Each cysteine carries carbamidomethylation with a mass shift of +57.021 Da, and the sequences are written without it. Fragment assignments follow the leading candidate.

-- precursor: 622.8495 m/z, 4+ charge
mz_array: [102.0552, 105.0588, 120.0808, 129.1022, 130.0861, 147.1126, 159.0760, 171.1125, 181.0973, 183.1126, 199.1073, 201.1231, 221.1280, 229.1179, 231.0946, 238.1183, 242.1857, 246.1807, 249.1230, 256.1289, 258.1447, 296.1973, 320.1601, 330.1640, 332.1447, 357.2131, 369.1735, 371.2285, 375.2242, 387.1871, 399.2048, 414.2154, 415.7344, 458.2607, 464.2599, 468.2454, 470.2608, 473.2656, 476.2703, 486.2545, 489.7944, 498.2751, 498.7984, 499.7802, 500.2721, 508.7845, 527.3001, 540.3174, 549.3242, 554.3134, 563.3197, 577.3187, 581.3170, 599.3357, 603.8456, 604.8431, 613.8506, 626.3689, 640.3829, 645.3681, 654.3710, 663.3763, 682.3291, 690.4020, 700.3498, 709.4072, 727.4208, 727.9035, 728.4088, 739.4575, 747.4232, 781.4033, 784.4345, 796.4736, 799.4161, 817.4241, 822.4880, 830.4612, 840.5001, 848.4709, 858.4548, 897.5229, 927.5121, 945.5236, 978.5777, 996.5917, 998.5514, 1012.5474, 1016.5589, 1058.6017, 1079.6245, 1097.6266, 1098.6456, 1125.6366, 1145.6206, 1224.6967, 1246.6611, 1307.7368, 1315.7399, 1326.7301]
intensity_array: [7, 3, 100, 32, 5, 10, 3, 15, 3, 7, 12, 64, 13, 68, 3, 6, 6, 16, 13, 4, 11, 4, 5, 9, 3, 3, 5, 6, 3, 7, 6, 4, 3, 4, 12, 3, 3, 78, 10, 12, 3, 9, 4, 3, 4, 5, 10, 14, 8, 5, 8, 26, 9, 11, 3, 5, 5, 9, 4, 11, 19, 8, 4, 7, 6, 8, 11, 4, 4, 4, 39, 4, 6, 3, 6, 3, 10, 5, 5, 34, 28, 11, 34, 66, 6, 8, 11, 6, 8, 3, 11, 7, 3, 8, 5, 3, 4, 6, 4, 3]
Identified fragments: imm E (102.0552); imm F (120.0808); y1-18 (129.1022); y1-17 (130.0861); y1 (147.1126); internal TG (159.0760); internal GL (171.1125); internal PT-18 (181.0973); internal PT (199.1073); a2 (201.1231); internal TF-28 (221.1280); b2 (229.1179); internal PTG-18 (238.1183); internal IK (242.1857); y2 (246.1807); internal TF (249.1230); internal PTG (256.1289); internal TGV (258.1447); internal TFA (320.1601); b3 (330.1640); internal TTE (332.1447); y3-18 (357.2131); b4-18 (369.1735); internal TGVI (371.2285); y3 (375.2242); b4 (387.1871); internal PGML (399.2048); internal KPGM (414.2154); y8-18^2 (415.7344); y4-18 (458.2607); y9-18^2 (464.2599); b5-18 (468.2454); internal PTGLT (470.2608); y9^2 (473.2656); y4 (476.2703); b5 (486.2545); internal PGMLV (498.2751); y10-18^2 (499.7802); y10-17^2 (500.2721); y10^2 (508.7845); b11-18^2 (554.3134); b11^2 (563.3197); y5 (577.3187); b6 (599.3357); b12-18^2 (603.8456); b13-18^2 (654.3710); b13^2 (663.3763); y6 (690.4020); b14-18^2 (727.9035); b14-18^2+i (728.4088); y7 (747.4232); y8-18 (830.4612); y8 (848.4709); y9-18 (927.5121); y9 (945.5236); y10-18 (998.5514); b10 (1012.5474); y10 (1016.5589); b11 (1125.6366); y11-18 (1145.6206); b12 (1224.6967); y12-18 (1246.6611); b13-18 (1307.7368)
Assignment: VETGVIKPGMLVTFAPTGLTTEVK
Certainty: 0.99
PTMs: none
Precursor error: +1.2 ppm
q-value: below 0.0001
Protein: Elongation factor 1-alpha (AXG93_4620s1140, A0A176VWX1)
Species: Marchantia polymorpha
Precursor neutral mass: 2487.369 Da
Order not fixed by the main ion series: V1-E2, K7-M10

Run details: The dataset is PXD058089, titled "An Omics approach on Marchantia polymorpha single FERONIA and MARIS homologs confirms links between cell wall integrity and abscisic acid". The biological source of the sample is Marchantia polymorpha. Experimental condition: run type: fraction series; material: thallus with rhizoids; pooled conditions: Tak-1, Tak-2, Mpfer-1, Mpmri-1; extract: strong cation exchange fractionation; fraction: SCX fraction 8. Enzyme used for proteolysis: trypsin. Acquisition: HCD on Q Exactive Plus.